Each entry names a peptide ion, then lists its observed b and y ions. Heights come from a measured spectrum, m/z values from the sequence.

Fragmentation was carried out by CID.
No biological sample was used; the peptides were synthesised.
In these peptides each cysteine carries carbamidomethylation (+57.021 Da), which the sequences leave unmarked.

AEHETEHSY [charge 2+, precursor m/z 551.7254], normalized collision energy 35
201.087(40) = b2
269.113(230) = y2
338.146(50) = b3
406.172(50) = y3
417.672(190) = b7^2
451.686(1000) = y7^2
461.188(660) = b8^2
467.188(140) = b4
516.207(70) = y8^2
535.215(60) = y4
568.236(30) = b5
636.262(70) = y5
697.279(70) = b6
765.305(190) = y6
834.338(160) = b7
902.364(150) = y7
921.370(30) = b8

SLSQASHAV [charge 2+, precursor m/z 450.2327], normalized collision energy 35
189.123(40) = y2
201.123(330) = b2
288.155(70) = b3
326.182(130) = y3
350.175(280) = y7^2
356.175(30) = b7^2
391.693(130) = b8^2
406.717(40) = y8^2
413.214(350) = y4
416.214(50) = b4
484.251(200) = y5
487.251(90) = b5
574.283(60) = b6
612.310(110) = y6
699.342(1000) = y7
711.342(60) = b7
782.379(50) = b8

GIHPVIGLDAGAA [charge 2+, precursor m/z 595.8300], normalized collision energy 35
289.151(20) = y4
404.178(20) = y5
487.277(20) = b10^2
504.293(30) = b5
515.788(160) = b11^2
517.262(10) = y6
551.306(1000) = b12^2
567.319(40) = y12^2
574.283(50) = y7
617.377(50) = b6
687.367(30) = y8
787.482(60) = b8
883.488(10) = y10
902.509(40) = b9
973.547(50) = b10
1030.568(60) = b11

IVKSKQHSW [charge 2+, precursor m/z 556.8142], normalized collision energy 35
205.097(40) = y1
213.160(80) = b2
214.647(20) = b4^2
292.129(160) = y2
341.255(30) = b3
386.690(10) = y6^2
411.253(100) = b7^2
428.287(150) = b4
429.188(100) = y3
450.738(1000) = y7^2
454.769(490) = b8^2
500.272(300) = y8^2
684.440(70) = b6
685.342(90) = y5
772.374(430) = y6
821.499(210) = b7
900.469(330) = y7
908.531(20) = b8
999.537(20) = y8

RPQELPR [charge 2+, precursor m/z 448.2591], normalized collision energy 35
175.119(310) = y1
254.161(276) = b2
256.135(69) = b4^2
272.172(310) = y2
361.203(69) = b6^2
370.208(621) = y6^2
382.220(138) = b3
385.256(1000) = y3
511.262(1000) = b4
514.298(103) = y4
624.346(1000) = b5
642.357(276) = y5
721.399(207) = b6
739.410(759) = y6

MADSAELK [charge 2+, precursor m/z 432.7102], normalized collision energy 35
147.113(30) = y1
203.085(280) = b2
260.197(140) = y2
318.112(80) = b3
389.239(20) = y3
405.144(30) = b4
460.277(40) = y4
547.309(120) = y5
605.224(80) = b6
662.336(1000) = y6
718.308(30) = b7
733.373(580) = y7

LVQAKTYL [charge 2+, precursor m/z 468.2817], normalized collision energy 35
213.160(370) = b2
295.165(30) = y2
341.218(150) = b3
362.205(440) = y6^2
396.213(20) = y3
402.734(130) = b7^2
411.740(100) = y7^2
412.255(100) = b4
524.308(70) = y4
540.350(20) = b5
595.345(310) = y5
641.398(30) = b6
723.404(1000) = y6
804.461(160) = b7
822.472(30) = y7

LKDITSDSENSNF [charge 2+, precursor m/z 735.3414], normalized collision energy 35
242.186(62) = b2
280.129(94) = y2
329.692(21) = b6^2
357.213(115) = b3
367.161(73) = y3
470.297(344) = b4
481.204(83) = y4
495.243(31) = b9^2
552.264(52) = b10^2
571.345(448) = b5
595.780(104) = b11^2
610.247(83) = y5
652.802(1000) = b12^2
658.377(271) = b6
678.799(62) = y12^2
697.279(292) = y6
773.404(469) = b7
812.306(156) = y7
860.436(125) = b8
899.338(542) = y8
989.479(302) = b9
1000.385(573) = y9
1103.521(250) = b10
1113.469(42) = y10
1190.554(365) = b11
1228.496(125) = y11
1304.596(42) = b12

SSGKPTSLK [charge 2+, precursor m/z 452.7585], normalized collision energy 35
147.113(120) = y1
175.071(40) = b2
260.197(40) = y2
273.168(40) = y5^2
279.648(40) = b6^2
323.164(10) = b7^2
337.216(40) = y6^2
347.229(60) = y3
360.188(70) = b4
365.727(260) = y7^2
379.706(60) = b8^2
409.243(290) = y8^2
448.277(20) = y4
545.329(1000) = y5
558.288(30) = b6
645.320(60) = b7
673.424(40) = y6
730.446(230) = y7
758.404(280) = b8

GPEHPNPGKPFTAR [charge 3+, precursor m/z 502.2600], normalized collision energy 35
175.119(19) = y1
284.124(57) = b3
296.166(76) = y5^2
360.214(19) = y6^2
388.724(57) = y7^2
393.680(113) = b8^2
421.183(226) = b4
437.251(113) = y8^2
457.728(528) = b9^2
494.272(132) = y4
518.236(19) = b5
542.799(566) = y10^2
591.325(1000) = y5
611.328(245) = y11^2
632.279(245) = b6
675.849(76) = y12^2
719.420(76) = y6
729.331(19) = b7
776.441(38) = y7
786.353(453) = b8
873.494(38) = y8
914.448(189) = b9